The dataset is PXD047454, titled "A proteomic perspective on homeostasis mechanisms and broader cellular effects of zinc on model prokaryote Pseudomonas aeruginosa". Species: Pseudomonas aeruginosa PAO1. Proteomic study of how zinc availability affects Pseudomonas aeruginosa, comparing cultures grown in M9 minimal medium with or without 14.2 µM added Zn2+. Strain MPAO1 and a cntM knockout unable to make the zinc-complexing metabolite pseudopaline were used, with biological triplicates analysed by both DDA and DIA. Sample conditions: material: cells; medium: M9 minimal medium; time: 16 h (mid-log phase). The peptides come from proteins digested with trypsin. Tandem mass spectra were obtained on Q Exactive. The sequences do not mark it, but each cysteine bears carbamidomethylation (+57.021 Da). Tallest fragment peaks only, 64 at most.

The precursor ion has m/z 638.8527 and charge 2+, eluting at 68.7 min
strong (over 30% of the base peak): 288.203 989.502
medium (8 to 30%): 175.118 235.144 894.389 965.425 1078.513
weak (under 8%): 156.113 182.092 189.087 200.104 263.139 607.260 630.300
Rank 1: VYLTGSRPDIR
Estimated probability: 90%
Other candidates: none
Protein's organism: Pseudomonas aeruginosa; Observed mass: 1275.691 Da; Order not shown by the fragments: V1-Y2, L3-D9
Peaks accounted for: y1 = 175.118; a2 = 235.144; b2 = 263.139; y2 = 288.203; b9 = 989.502
Apparently also in the isolation window: QAIATWCQGSR/2 at m/z 639.31, with b2 = 200.104; y5 = 607.260; y7 = 894.389; y8 = 965.425; y9 = 1078.513